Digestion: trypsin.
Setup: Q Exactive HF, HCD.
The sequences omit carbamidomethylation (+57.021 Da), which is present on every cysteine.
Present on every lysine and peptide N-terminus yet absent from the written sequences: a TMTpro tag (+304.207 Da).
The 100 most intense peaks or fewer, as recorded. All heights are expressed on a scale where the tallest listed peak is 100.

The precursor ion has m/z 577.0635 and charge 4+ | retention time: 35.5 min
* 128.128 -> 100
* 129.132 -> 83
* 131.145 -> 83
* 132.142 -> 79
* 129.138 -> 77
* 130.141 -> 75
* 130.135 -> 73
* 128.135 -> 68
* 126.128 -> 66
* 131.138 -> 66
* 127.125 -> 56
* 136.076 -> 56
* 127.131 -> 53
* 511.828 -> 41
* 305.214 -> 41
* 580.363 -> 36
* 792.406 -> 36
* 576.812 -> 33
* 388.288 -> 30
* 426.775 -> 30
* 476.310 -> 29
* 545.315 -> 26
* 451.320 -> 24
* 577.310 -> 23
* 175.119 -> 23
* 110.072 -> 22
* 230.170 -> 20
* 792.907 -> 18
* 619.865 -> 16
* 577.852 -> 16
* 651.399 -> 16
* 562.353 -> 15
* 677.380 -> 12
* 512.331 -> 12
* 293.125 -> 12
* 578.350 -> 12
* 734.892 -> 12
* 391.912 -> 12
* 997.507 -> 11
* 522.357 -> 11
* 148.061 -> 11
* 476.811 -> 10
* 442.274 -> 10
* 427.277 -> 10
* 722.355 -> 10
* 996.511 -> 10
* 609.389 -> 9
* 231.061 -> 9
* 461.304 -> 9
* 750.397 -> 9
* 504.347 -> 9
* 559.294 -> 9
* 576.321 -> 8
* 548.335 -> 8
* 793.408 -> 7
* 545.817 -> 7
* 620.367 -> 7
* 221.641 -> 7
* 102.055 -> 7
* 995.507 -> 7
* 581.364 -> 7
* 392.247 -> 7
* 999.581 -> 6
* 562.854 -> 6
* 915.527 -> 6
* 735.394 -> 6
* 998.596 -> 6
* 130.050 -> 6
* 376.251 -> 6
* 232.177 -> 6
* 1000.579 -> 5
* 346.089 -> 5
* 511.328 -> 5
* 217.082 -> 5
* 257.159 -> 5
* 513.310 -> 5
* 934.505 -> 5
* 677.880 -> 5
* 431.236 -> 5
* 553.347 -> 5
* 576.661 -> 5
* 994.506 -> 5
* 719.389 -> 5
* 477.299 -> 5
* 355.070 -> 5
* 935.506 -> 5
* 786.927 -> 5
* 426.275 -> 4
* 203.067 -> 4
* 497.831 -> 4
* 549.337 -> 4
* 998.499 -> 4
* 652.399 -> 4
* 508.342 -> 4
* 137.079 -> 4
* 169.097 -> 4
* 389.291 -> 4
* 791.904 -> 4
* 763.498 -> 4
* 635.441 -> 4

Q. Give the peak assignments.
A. 102.06 is imm(E), 126.13 is tag reporter, 127.13 is tag reporter, 127.13 is tag reporter, 128.13 is tag reporter, 128.14 is tag reporter, 129.13 is tag reporter, 129.14 is tag reporter, 130.05 is y1-18, 130.14 is tag reporter, 130.14 is tag reporter, 131.14 is tag reporter, 131.15 is tag reporter, 132.14 is tag reporter, 148.06 is y1, 305.21 is tag ion, 346.09 is int(DDD), 426.78 is b2^2+, 427.28 is b2^2+ 13C, 476.31 is b3^2+, 476.81 is b3^2+ 13C, 511.83 is b4^2+, 512.33 is b4^2+ 13C, 553.35 is b5-18^2+, 562.35 is b5^2+, 562.85 is b5^2+ 13C, 580.36 is y2, 581.36 is y2 13C, 619.87 is b6^2+, 620.37 is b6^2+ 13C, 651.40 is y3, 652.40 is y3 13C, 677.38 is b7^2+, 677.88 is b7^2+ 13C, 734.89 is b8^2+, 735.39 is b8^2+ 13C, 792.41 is b9^2+, 792.91 is b9^2+ 13C, 793.41 is b9^2+ 13C2

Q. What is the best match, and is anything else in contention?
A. KDVATDDDDAAKE
Certainty: 0.99

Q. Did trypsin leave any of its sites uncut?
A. It contains 2, located after K1 and K12.

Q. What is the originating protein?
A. Membrane steroid-binding protein 2 (MSBP2, Q9M2Z4), residues 221 to 233; it is shared, with other genes numbering 3.

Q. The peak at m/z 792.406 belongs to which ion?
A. m/z 792.406 is labelled b9^2+, which refers to the first 9 residues (KDVATDDDD), charge 2+.